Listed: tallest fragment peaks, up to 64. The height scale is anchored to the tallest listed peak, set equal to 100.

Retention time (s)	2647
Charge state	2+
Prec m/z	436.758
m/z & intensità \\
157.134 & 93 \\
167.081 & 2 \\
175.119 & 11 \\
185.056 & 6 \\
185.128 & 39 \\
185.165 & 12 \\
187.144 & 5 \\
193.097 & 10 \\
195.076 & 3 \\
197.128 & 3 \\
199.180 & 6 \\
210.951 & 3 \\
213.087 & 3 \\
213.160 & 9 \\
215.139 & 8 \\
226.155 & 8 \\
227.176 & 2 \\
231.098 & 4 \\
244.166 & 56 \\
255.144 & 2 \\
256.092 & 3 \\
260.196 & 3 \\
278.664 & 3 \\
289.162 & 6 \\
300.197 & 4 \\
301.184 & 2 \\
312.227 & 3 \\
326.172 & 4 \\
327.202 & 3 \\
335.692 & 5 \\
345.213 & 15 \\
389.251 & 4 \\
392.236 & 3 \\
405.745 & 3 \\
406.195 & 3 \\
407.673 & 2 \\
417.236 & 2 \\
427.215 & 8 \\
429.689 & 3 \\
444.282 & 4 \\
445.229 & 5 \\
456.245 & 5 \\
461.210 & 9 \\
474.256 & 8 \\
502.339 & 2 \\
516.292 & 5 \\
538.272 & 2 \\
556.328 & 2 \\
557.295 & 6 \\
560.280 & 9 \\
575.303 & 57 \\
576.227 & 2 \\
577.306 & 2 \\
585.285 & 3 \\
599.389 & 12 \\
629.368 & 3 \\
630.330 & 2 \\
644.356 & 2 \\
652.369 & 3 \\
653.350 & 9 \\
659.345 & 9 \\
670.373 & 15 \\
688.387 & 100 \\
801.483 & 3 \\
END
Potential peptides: {"ALLTETPK": "near certain, 99%"}
Molecular formula: C39H69N9O13 | Explained intensity: 70% | Cleavages seen: 5 of 7 | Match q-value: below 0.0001 | Source protein: Tryptophan--tRNA ligase (trpS, O67115) | Position in protein: 246-253 | Taxon: Aquifex aeolicus | Observed mass: 871.501 Da | Stretches of unproven order: A1-L2, P7-K8
Assigned peaks: a(2) = 157.134; b(2) = 185.128; int. LT-CO = 187.144; int. LT-H2O = 197.128; int. LL-CO = 199.180; int. TE-H2O = 213.087; int. LT = 215.139; y(2)-H2O = 226.155; int. LL = 227.176; int. TE = 231.098; y(2) = 244.166; y(3)-H2O = 327.202; y(6)-H2O^2 = 335.692; y(3) = 345.213; y(7)-H2O^2 = 392.236; int. LTET = 445.229; y(4)-H2O = 456.245; y(4) = 474.256; y(5)-H2O = 557.295; y(5) = 575.303; y(6)-H2O = 670.373; y(6) = 688.387

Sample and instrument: Origin (species): Aquifex aeolicus. Proteolytic enzyme: trypsin. Acquired on Q Exactive with HCD.